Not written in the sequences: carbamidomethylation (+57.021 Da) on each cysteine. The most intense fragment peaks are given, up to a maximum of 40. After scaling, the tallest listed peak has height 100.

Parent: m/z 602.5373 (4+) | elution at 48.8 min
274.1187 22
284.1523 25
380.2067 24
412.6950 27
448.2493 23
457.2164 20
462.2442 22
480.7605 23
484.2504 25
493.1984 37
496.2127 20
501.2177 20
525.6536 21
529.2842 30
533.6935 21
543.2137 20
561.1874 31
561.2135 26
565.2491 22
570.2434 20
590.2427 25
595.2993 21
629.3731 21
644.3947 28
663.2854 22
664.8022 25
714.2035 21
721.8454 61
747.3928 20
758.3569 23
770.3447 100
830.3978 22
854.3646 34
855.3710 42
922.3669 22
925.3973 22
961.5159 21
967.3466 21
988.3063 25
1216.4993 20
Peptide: unassigned
Neutral mass: 2406.120 Da

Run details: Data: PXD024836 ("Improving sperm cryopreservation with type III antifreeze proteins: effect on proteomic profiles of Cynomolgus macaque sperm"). Experimental condition: organism: Macaca fascicularis; material: sperm. Cleavage enzyme: trypsin. Which instrument? timsTOF Pro.